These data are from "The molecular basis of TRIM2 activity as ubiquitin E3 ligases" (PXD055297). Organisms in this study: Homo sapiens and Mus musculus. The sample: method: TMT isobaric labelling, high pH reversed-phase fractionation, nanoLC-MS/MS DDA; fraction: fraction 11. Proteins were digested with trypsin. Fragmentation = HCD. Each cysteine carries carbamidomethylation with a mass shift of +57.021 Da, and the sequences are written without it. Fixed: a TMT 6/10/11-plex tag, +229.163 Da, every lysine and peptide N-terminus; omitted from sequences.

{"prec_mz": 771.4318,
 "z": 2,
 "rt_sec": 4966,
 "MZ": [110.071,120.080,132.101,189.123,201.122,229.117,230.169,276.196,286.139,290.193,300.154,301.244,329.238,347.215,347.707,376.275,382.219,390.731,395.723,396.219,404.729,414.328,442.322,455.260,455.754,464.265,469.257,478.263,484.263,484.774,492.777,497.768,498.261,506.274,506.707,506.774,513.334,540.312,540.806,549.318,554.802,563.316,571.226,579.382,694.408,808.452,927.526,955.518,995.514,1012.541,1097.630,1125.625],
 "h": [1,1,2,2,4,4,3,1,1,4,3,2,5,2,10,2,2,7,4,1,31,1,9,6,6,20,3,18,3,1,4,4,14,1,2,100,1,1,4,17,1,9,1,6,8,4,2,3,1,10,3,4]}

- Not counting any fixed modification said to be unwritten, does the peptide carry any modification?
  No, there is none to report.

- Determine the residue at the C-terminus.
  The residue is leucine or isoleucine (L/I).

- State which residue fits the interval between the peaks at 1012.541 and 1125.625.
  Difference 113.084, in line with leucine or isoleucine (L/I) (residue mass 113.084).

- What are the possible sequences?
  VIHDNFGIVEGL (confidence 99%)

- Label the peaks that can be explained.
  132.10,y1+
189.12,y2+
329.24,b1+
442.32,b2+
579.38,b3+
694.41,b4+
808.45,b5+
955.52,b6+
478.26,b6++
1012.54,b7+
506.77,b7++
1125.63,b8+
563.32,b8++
300.15,y3-H2O+
469.26,b6-H2O++
995.51,b7-NH3+
497.77,b7-H2O++
498.26,b7-NH3++
554.80,b8-NH3++
301.24,a1+
414.33,a2+
927.53,a6+
1097.63,a8+
201.12,internal-VE-CO
229.12,internal-VE
286.14,internal-VEG
110.07,imm(H)
120.08,imm(F)
230.17,intact tag

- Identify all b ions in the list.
  b1, b2, b3, b4, b5, b6, b7 and b8.

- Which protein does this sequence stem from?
  Glyceraldehyde-3-phosphate dehydrogenase (GAPDH, P04406, Homo sapiens), residues 163 to 174 (other genes whose proteins hold it: 5).

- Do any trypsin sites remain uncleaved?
  None.